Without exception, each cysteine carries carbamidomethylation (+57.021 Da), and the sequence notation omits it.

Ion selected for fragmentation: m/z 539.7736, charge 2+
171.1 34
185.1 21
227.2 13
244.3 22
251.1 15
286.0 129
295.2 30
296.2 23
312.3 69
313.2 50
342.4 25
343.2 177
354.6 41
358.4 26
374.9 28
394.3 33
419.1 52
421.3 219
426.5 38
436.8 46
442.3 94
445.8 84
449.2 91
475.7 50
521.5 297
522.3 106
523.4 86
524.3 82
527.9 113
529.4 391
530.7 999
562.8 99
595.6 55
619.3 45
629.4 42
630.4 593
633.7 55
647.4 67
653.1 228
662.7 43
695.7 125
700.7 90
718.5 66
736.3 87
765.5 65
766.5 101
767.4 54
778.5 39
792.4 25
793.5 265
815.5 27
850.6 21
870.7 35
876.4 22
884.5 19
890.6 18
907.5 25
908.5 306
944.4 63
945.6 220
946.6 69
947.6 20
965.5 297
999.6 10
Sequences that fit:
* IGDYTSVGTR(+10) 99%
Molecular formula: C39[13C]6H73N9[15N]4O17 | Calculated monoisotopic mass: 1077.5330 Da | Error: -0.3 ppm | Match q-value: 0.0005 | Protein: Ferrichrome ABC transporter lipoprotein (NWMN_2078, A0A0H3K9U6) | Residues: 95-104
Peak identities:
- y1, 185.1
- y3, 343.2
- y4, 442.3
- y5, 529.4
- y6, 630.4
- y7, 793.5
- y8, 908.5
- y9, 965.5
- b2, 171.1
- b4, 449.2
- b7, 736.3
- y8-H2O^2, 445.8
- b6-H2O, 619.3
- b7-H2O, 718.5
- b9-H2O, 876.4
- a4, 421.3
- y2 or b3, 286.0
- precursor-H2O^2, 530.7

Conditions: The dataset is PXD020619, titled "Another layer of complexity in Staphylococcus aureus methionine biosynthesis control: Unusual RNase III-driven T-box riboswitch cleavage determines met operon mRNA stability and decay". Species of origin: Staphylococcus aureus subsp. aureus str. Newman. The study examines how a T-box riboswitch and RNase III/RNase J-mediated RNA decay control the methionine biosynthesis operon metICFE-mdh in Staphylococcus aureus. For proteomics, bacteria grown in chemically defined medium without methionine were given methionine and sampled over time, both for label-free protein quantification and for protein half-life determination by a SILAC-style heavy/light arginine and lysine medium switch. Sample conditions: strain: Newman; material: cells; medium: chemically defined medium without methionine; treatment: methionine addition after methionine deprivation; dose: 10 mM methionine. The peptides result from digestion with trypsin. MS2 resolution: low (0.5 m/z tolerance).